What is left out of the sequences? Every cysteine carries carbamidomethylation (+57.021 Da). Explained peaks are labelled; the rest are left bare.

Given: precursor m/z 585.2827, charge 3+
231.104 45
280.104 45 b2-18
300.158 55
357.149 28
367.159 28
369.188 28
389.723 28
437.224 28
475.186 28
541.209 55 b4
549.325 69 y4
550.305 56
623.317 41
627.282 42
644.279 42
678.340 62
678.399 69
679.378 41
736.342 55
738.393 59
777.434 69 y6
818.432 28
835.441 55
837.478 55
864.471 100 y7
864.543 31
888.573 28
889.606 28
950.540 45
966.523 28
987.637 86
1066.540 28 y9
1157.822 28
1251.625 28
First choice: (pyro)-QWQDFTTSVENLFR (confidence 90%)
Chemical formula: C80H112N20O25
Mass error: +8.8 ppm
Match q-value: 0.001
Protein: Nesprin-2 (SYNE2, Q8WXH0)
Residues the ladder does not order: Q1-D4, V9-E10, N11-R14

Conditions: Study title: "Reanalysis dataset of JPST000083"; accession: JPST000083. Source organism: Homo sapiens. Conditions of this sample: strain: 414C2 induced pluripotent stem cell line; material: cells. The protein sample was treated with trypsin for digestion. MS instrument: TripleTOF 5600.